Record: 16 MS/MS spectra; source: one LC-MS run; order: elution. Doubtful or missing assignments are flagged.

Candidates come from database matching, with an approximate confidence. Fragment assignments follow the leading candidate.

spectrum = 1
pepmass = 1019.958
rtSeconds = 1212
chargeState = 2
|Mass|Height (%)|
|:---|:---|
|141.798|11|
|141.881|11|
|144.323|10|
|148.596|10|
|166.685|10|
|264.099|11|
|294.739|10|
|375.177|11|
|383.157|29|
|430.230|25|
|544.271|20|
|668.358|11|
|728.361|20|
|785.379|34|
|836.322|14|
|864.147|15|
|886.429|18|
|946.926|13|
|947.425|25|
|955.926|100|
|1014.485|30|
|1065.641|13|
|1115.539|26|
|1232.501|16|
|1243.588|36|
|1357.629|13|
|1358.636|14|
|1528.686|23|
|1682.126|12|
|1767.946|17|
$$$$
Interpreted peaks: 430.230 y4, 544.271 y6 +GG, 728.361 y8 +PS, 785.379 y9 +G, 886.429 y10 +T, 1014.485 y12 +GA, 1115.539 y13 +T, 1243.588 y15 +GA, 1357.629 y16 +N, 1528.686 y18 +GN, 955.926 y22++, 946.926 y22-H2O++, 947.425 y22-NH3++, 836.322 b10-NH3, 383.157 int(P[+15.9949]GPD), 1358.636 y16 isotope
Peptide call: GAP[+15.9949]GPDGNNGATGATGPSGGPGEK
P(correct): 0.35
Also possible: other (confidence 0.65)

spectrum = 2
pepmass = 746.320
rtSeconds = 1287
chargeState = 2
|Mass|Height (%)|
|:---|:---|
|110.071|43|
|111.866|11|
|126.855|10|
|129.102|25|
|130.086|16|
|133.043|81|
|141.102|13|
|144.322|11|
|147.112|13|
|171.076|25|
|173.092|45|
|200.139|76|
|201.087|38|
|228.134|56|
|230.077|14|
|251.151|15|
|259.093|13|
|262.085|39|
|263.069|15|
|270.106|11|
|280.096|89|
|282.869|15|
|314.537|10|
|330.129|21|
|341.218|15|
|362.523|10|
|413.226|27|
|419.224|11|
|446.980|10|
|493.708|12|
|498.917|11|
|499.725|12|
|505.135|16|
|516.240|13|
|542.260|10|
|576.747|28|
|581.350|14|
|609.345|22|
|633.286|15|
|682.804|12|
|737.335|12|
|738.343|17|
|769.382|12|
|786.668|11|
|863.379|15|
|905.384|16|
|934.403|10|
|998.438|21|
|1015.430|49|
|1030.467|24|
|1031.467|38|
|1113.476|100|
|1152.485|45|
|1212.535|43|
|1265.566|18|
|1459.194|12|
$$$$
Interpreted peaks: 280.096 y2 +C[+57.0215]T, 413.226 b4, 609.345 b6 +PV, 769.382 b7 +C[+57.0215], 998.438 b9 +ND, 499.725 b9++, 1113.476 b10 +D, 1212.535 b11 +V, 262.085 y2-H2O, 581.350 a6, 330.129 int(DDV), 505.135 int(C[+57.0215]NDD), 133.043 immonium C(cam)
Peptide call: AGQRPVC[+57.0215]NDDVC[+57.0215]T
P(correct): 0.99
Also possible: none in contention
Mods: carbamidomethylation on C7 and carbamidomethylation on C12; Formula: C57H94N20O23S2; Monoisotopic mass: 1490.6242 Da; Bonds covered: 6 of 12; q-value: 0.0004; Residues whose order the peaks leave open: A1-R4, P5-V6, N8-D9, C12-T13

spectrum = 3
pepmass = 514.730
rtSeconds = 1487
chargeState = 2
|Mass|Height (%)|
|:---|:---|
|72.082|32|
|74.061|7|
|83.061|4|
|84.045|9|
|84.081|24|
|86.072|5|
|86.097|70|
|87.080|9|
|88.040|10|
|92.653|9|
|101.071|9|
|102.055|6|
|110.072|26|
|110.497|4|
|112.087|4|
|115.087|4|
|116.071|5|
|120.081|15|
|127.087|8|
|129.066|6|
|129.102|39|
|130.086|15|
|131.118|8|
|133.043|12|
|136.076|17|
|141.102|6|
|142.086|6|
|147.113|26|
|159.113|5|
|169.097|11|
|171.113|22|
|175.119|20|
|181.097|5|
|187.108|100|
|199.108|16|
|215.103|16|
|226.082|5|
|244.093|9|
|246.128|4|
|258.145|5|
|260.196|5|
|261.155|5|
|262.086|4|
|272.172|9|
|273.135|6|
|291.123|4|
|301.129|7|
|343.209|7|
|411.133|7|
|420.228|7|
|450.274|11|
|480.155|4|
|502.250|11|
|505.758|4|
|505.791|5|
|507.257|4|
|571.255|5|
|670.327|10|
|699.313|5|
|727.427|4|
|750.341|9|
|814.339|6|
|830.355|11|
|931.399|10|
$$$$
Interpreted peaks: 147.113 y1 +K, 260.196 y2 +I, 420.228 y3 +C[+57.0215], 670.327 y5 +SY, 830.355 y6 +C[+57.0215], 931.399 y7 +T, 199.108 b2 +PT, 129.102 y1-H2O, 130.086 y1-NH3, 181.097 b2-H2O, 171.113 a2, 411.133 int(C[+57.0215]SY), 74.061 immonium T, 84.081 immonium K-NH3, 86.097 immonium L/I, 133.043 immonium C(cam), 136.076 immonium Y
Peptide call: PTC[+57.0215]SYC[+57.0215]IK
P(correct): 0.99
Also possible: none in contention
Mods: carbamidomethylation on C3 and carbamidomethylation on C6; Formula: C43H69N11O14S2; Monoisotopic mass: 1027.4467 Da; Bonds covered: 6 of 7; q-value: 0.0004; Residues whose order the peaks leave open: S4-Y5

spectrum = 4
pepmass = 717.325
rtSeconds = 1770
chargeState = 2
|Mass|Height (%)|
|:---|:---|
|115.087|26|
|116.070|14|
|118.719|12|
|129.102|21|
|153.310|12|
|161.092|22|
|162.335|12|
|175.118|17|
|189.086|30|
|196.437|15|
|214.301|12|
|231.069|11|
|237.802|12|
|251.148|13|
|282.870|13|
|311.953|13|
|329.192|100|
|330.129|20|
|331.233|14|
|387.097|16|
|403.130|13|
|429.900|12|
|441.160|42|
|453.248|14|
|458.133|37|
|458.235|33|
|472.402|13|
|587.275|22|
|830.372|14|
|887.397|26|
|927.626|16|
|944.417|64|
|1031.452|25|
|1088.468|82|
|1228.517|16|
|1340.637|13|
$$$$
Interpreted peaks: 175.118 y1 +R, 329.192 y3 +PG, 458.235 y4 +E, 587.275 y5 +E, 830.372 y7 +GW, 887.397 y8 +G, 944.417 y9 +G, 1031.452 y10 +S, 1088.468 y11 +G, 189.086 b2 +ST, 161.092 a2
Peptide call: STRGSGGGWEEPGR selected as M+1
P(correct): 0.90
Also possible: none in contention
Mods: none; Formula: C58H89N21O22; Monoisotopic mass: 1431.6491 Da; Bonds covered: 10 of 13; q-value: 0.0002; Residues whose order the peaks leave open: S1-T2, G8-W9, P12-G13

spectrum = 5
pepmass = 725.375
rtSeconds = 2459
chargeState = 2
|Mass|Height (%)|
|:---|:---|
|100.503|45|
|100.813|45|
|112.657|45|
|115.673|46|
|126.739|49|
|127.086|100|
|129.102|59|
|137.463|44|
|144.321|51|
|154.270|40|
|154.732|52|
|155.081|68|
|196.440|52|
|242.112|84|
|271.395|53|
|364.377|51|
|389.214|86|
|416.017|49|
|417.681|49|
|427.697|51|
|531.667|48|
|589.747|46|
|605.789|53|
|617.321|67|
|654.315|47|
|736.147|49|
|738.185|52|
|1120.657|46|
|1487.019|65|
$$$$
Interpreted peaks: no assignments
Peptide call: no reliable match

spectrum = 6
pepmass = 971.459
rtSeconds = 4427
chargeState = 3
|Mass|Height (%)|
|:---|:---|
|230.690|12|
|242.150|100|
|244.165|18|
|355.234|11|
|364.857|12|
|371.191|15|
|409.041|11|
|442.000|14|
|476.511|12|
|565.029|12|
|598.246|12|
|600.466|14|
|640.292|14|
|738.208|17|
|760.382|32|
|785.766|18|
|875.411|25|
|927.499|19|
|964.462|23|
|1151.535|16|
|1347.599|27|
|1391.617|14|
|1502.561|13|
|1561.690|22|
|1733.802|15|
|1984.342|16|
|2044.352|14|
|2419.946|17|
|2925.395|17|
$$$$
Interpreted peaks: 244.165 y2 +PK, 760.382 y7, 875.411 y8 +N[+0.9840], 1347.599 y12, 1561.690 y14 +DV, 964.462 y18++, 242.150 b2 +LQ, 355.234 b3 +I, 1391.617 y26-NH3++, 371.191 int(QIE)
Peptide call: LQIEEGAEDPVAVDVSEQQN[+0.9840]GSEDKPK
P(correct): 0.90
Also possible: none in contention
Mods: deamidation on N20; Formula: C121H194N32O51; Monoisotopic mass: 2911.3571 Da; Bonds covered: 8 of 26; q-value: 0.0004; Residues whose order the peaks leave open: L1-Q2, E4-D9, P10-V13, D14-V15, S16-Q19, G21-K25, P26-K27

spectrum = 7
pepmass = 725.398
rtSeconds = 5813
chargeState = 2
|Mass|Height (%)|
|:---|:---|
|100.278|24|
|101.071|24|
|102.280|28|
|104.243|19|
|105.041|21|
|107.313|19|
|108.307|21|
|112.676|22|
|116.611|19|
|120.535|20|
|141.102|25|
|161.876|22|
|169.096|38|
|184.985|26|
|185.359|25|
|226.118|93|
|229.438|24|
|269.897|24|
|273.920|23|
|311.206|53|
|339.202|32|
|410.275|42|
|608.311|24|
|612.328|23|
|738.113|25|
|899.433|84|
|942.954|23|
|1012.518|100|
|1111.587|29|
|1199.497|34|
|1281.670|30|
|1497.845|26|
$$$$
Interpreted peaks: 608.311 y6, 899.433 y8 +QY, 1012.518 y9 +L, 1111.587 y10 +V, 169.096 b2 +PA, 226.118 b3 +G, 339.202 b4 +L, 141.102 a2, 311.206 a4, 101.071 immonium Q
Peptide call: PAGLVLQYGTAGFR
P(correct): 0.90
Also possible: none in contention
Mods: none; Formula: C67H104N18O18; Monoisotopic mass: 1448.7776 Da; Bonds covered: 6 of 13; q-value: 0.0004; Residues whose order the peaks leave open: P1-A2, Q7-Y8, G9-R14

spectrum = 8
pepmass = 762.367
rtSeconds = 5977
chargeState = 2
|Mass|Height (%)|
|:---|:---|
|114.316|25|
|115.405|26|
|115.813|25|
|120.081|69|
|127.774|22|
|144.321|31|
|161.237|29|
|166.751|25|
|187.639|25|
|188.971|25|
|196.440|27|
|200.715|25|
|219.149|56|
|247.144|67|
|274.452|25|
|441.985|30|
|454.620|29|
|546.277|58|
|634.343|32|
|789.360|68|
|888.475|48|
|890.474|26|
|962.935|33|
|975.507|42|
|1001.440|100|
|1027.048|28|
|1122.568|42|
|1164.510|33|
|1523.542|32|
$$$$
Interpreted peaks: 546.277 y4, 789.360 y6 +QN[+0.9840], 1001.440 y8 +PD, 1164.510 y9 +Y, 247.144 b2 +FV, 219.149 a2, 120.081 immonium F
Peptide call: FVLYPDQN[+0.9840]GQWR
P(correct): 0.90
Also possible: none in contention
Mods: deamidation on N8; Formula: C71H98N18O20; Monoisotopic mass: 1522.7205 Da; Bonds covered: 5 of 11; Residues whose order the peaks leave open: F1-V2, P5-D6, Q7-N8, G9-R12

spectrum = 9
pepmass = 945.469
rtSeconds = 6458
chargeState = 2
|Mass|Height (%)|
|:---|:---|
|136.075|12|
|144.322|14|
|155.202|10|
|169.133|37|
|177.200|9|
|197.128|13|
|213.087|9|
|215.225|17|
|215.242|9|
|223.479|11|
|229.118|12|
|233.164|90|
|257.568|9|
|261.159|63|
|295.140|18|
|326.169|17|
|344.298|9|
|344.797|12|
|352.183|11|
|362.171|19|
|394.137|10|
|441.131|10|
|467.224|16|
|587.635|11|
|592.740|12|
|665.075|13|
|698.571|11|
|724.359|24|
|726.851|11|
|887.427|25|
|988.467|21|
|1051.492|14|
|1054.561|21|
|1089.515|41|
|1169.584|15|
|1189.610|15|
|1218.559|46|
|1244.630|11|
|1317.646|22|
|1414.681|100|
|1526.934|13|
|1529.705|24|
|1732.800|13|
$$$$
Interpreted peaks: 467.224 y3 +YER, 724.359 y6 +GTV, 887.427 y7 +Y, 988.467 y8 +T, 1089.515 y9 +T, 1218.559 y10 +E, 1414.681 y12 +PV, 1529.705 y13 +D, 261.159 b2 +LF, 233.164 a2, 169.133 int(PV-CO), 197.128 int(PV), 213.087 int(DP), 229.118 int(VE), 326.169 int(PVE), 362.171 int(FVD), 136.075 immonium Y
Peptide call: LFVDPVETTYGTVYER selected as M+1
P(correct): 0.99
Also possible: none in contention
Mods: none; Formula: C87H129N19O28; Monoisotopic mass: 1887.9254 Da; Bonds covered: 9 of 15; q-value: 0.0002; Residues whose order the peaks leave open: L1-F2, P5-V6, G11-V13, Y14-R16

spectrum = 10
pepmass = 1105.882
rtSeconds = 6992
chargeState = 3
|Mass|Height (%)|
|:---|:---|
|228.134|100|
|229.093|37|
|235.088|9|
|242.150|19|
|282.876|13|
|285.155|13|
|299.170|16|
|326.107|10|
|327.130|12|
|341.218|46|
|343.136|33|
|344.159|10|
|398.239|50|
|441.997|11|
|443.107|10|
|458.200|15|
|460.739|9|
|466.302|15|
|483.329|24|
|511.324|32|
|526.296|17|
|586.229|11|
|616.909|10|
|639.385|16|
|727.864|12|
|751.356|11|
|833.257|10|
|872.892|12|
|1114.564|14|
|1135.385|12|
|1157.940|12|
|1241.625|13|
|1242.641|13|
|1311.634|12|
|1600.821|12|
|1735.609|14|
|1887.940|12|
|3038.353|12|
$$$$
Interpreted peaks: 344.159 y3 +NNP, 458.200 y4 +N, 228.134 b2 +NI, 341.218 b3 +I, 398.239 b4 +G, 511.324 b5 +L, 639.385 b6 +Q, 1114.564 b11, 327.130 y3-NH3, 1311.634 b14-H2O, 483.329 a5, 229.093 int(NN), 242.150 int(LQ), 299.170 int(GLQ), 343.136 int(NNN)
Peptide call: NIIGLQMGTN[+0.9840]AGASQAGMTGYGRPRQIINNNP
P(correct): 0.30
Also possible: NIIGLQMGTNAGASQAGMTGYGRPRQIIN[+0.9840]NNP (confidence 0.20); NIIGLQMGTNAGASQAGMTGYGRPRQ[+0.9840]IINNNP (confidence 0.20); NIIGLQMGTNAGASQ[+0.9840]AGMTGYGRPRQIINNNP (confidence 0.05); other (confidence 0.25)

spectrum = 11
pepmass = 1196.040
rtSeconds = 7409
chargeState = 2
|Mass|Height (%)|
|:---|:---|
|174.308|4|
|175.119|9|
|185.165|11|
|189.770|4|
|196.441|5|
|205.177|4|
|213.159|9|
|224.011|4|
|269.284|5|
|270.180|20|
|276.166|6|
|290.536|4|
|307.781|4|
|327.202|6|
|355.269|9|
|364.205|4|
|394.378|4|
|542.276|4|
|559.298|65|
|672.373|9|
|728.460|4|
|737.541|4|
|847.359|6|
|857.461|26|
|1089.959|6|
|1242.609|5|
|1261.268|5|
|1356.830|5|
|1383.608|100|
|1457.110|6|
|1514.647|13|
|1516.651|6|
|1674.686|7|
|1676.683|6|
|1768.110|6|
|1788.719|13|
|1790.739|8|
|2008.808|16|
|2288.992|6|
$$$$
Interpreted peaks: 175.119 y1 +R, 276.166 y2 +T, 559.298 y4 +PW, 857.461 y7 +GQL, 1383.608 y12, 1514.647 y13 +M, 1674.686 y14 +C[+57.0215], 1788.719 y15 +N, 2008.808 y17 +GY, 1089.959 y19++ +GI, 213.159 b2 +IV, 270.180 b3 +G, 542.276 y4-NH3, 185.165 a2, 327.202 int(VGIG)
Peptide call: IVGIGYNC[+57.0215]MPN[-17.0265]GC[+57.0215]DGQLPWTR
P(correct): 0.70
Also possible: other (confidence 0.30)

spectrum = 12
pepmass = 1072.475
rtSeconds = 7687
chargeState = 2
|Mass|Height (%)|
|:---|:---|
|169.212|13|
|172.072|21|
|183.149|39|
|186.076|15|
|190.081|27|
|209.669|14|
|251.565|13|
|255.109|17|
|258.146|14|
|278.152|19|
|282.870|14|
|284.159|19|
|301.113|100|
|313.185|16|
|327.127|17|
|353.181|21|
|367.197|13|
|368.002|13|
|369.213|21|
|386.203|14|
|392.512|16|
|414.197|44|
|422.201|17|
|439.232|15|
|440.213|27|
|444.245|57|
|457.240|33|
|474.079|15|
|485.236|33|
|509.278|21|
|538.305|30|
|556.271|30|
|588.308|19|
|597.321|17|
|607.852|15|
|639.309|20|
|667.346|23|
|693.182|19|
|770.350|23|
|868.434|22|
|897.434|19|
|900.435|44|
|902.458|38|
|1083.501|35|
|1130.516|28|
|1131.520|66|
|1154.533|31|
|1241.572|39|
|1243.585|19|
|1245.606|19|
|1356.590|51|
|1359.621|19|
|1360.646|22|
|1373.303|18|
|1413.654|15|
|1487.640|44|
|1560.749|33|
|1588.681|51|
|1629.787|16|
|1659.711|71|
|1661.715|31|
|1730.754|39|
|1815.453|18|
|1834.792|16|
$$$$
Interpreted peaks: 278.152 y2 +MK, 538.305 y4 +FI, 667.346 y5 +E, 897.434 y7 +TE, 1083.501 y9 +GE, 1154.533 y10 +A, 1241.572 y11 +S, 1356.590 y12 +D, 1487.640 y13 +M, 1588.681 y14 +T, 1659.711 y15 +A, 1730.754 y16 +A, 301.113 b3 +N[+0.9840]GQ, 414.197 b4 +L, 485.236 b5 +A, 556.271 b6 +A, 639.309 b7-H2O, 770.350 b8-H2O, 386.203 a4, 457.240 a5, 313.185 int(QLA)
Peptide call: N[+0.9840]GQLAATMDSAGETEEFIMK
P(correct): 0.85
Also possible: NGQ[+0.9840]LAATMDSAGETEEFIMK (confidence 0.15)
The peaks do not settle the modification site.
Mods: deamidation on N1; Formula: C89H142N22O35S2; Monoisotopic mass: 2142.9449 Da; Bonds covered: 13 of 19; Residues whose order the peaks leave open: N1-Q3, G12-E13, T14-E15, F17-I18, M19-K20

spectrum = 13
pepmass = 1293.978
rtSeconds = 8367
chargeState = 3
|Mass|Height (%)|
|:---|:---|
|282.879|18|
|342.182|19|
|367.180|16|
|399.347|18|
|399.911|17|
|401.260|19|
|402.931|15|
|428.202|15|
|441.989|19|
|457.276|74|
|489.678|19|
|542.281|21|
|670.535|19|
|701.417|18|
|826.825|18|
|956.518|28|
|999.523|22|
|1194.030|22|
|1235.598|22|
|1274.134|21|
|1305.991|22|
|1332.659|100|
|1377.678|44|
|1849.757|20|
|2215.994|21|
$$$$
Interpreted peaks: 457.276 y5, 1235.598 y12, 1332.659 y13 +P, 999.523 b10, 1377.678 b13 +TYN, 1274.134 b23++, 542.281 int(PTTLE)
Peptide call: VFSVGTHGITTYNPTTLEVTNQWPYGDIC[+57.0215]GIGPVGK selected as M+1
P(correct): 0.60
Also possible: other (confidence 0.40)

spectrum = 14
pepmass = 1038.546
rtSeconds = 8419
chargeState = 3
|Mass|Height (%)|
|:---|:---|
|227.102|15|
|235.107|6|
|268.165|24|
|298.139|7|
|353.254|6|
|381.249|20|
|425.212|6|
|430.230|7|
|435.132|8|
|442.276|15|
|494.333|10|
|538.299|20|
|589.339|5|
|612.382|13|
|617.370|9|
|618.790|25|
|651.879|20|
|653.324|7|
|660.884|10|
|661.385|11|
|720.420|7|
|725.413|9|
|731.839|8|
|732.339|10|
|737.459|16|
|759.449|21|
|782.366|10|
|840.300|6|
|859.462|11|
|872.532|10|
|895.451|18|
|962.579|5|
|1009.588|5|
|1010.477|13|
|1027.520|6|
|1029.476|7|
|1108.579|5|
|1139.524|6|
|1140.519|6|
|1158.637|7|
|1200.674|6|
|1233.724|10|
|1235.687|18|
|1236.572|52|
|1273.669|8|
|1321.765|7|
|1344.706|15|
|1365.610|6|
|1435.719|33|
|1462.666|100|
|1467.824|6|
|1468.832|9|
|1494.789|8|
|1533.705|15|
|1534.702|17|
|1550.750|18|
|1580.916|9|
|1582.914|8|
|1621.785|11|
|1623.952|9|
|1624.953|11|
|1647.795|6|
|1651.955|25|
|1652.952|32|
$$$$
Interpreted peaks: 425.212 y3 +YSR, 538.299 y4 +L, 653.324 y5 +D, 782.366 y6 +E, 895.451 y7 +L, 1010.477 y8 +D, 1139.524 y9 +E, 1236.572 y10 +P, 618.790 y10++, 1365.610 y11 +E, 1462.666 y12 +P, 731.839 y12++, 1533.705 y13 +A, 268.165 b3 +PAV, 381.249 b4 +L, 494.333 b5 +I, 737.459 b7 +SR, 962.579 b9 +PQ, 1233.724 b12 +TGL, 617.370 b12++, 660.884 b13++ +S, 1467.824 b14 +F, 1580.916 b15 +L, 1651.955 b16 +A, 651.879 b13-H2O++, 725.413 b14-H2O++, 353.254 a4, 1623.952 a16, 227.102 int(PE), 235.107 int(SF), 298.139 int(APE), 661.385 b13++ isotope, 732.339 y12++ isotope, 1140.519 y9 isotope, 1468.832 b14 isotope, 1534.702 y13 isotope, 1624.953 a16 isotope, 1652.952 b16 isotope
Peptide call: PAVLISRPQTGLSFLAPEPEDLEDLYSR
P(correct): 0.99
Also possible: none in contention
Mods: none; Formula: C140H221N35O45; Monoisotopic mass: 3112.6081 Da; Bonds covered: 19 of 27; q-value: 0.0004; Residues whose order the peaks leave open: P1-V3, S6-R7, P8-Q9, T10-L12, Y26-R28

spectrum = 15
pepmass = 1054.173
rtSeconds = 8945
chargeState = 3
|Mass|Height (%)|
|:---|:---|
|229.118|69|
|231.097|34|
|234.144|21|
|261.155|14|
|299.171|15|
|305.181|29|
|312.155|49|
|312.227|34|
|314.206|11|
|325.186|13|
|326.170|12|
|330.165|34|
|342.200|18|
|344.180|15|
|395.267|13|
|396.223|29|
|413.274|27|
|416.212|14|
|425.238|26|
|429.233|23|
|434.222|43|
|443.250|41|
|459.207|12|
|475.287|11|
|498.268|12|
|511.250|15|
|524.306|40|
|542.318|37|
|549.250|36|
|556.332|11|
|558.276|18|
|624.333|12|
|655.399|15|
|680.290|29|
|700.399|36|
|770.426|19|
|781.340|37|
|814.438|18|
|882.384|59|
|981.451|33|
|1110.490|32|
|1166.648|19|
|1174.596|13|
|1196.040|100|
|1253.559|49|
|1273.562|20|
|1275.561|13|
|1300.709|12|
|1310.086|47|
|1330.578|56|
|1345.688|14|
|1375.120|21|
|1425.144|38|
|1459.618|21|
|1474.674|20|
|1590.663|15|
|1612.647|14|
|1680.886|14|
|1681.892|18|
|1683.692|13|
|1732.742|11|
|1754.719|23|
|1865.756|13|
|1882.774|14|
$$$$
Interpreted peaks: no assignments
Peptide call: none found

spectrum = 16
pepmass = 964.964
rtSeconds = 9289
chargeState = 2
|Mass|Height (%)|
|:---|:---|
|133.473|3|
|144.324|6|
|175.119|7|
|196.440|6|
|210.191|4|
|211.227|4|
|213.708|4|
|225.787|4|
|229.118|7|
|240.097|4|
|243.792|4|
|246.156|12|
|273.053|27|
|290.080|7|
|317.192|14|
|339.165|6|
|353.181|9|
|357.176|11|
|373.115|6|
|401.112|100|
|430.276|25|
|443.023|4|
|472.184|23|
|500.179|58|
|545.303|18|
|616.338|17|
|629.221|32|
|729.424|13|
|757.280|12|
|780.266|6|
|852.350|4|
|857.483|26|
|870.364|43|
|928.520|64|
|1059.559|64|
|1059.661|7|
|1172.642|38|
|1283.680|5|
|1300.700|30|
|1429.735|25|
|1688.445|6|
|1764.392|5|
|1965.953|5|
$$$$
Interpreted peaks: 175.119 y1 +R, 246.156 y2 +A, 317.192 y3 +A, 430.276 y4 +L, 545.303 y5 +D, 616.338 y6 +A, 729.424 y7 +L, 857.483 y8 +Q, 928.520 y9 +A, 1059.559 y10 +M, 1172.642 y11 +L, 1300.700 y12 +Q, 1429.735 y13 +E, 273.053 b2 +C[+39.9949]E, 401.112 b3 +Q, 500.179 b4 +V, 629.221 b5 +E, 757.280 b6 +Q, 870.364 b7 +L, 1283.680 y12-NH3, 852.350 b7-H2O, 373.115 a3, 472.184 a4, 229.118 int(VE), 339.165 int(EQV-H2O), 357.176 int(EQV)
Peptide call: C[+39.9949]EQVEQLMAQLADLAAR
P(correct): 0.75
Also possible: other (confidence 0.25)

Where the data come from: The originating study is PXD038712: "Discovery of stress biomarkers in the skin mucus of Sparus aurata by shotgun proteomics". Material from Sparus aurata was analysed. Skin mucus diluted, solubilised with DTT/EDTA buffer, cleaned up with a 2D clean-up kit, SP3 preparation, trypsin/LysC digestion; nanoLC C18 (50 cm) on Q Exactive, positive DDA top-10 HCD. Experimental condition: material: skin mucus; treatment: hypoxia. The peptides come from proteins digested with trypsin. Instrument | Q Exactive.